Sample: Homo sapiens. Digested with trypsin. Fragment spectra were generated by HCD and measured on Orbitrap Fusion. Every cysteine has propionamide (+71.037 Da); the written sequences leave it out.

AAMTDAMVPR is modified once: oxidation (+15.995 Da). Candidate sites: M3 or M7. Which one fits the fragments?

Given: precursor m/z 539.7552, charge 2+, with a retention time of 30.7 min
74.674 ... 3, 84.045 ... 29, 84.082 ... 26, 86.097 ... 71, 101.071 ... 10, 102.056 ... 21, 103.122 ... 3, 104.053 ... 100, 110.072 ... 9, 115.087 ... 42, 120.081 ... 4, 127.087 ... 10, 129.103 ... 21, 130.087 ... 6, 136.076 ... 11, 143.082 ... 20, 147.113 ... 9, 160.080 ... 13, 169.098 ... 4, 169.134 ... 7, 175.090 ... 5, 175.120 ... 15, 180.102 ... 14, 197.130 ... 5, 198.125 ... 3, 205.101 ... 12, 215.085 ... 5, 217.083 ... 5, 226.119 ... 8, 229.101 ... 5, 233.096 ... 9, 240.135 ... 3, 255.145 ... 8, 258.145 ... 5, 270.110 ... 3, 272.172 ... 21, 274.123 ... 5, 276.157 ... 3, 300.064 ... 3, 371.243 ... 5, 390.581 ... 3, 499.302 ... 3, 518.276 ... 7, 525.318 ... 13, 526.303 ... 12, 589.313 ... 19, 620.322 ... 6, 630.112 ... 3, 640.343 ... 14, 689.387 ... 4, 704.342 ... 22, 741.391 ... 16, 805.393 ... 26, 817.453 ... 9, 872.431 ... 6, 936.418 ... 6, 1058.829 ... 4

The site is M7: AAMTDAM[Oxidation]VPR. The ions y5+ at 589.313, y6+ at 704.342 and y7+ at 805.393 fit M7 and not M3.

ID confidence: high
Fragment annotation: {"Imm-M": 104.053, "a2+": 115.087, "b2+": 143.082, "internal-VP-CO": 169.134, "y1+": 175.120, "internal-VP": 197.130, "internal-MT-CO": 205.101, "internal-MT-H2O": 215.085, "internal-TD": 217.083, "internal-MT": 233.096, "y2-NH3+": 255.145, "y2+": 272.172, "b3+": 274.123, "y3+": 371.243, "y4+": 518.276, "y5-CH4SO+": 525.318, "y5+": 589.313, "y6-CH4SO+": 640.343, "y6+": 704.342, "y7-CH4SO+": 741.391, "y7+": 805.393, "y8-CH4SO+": 872.431, "y8+": 936.418}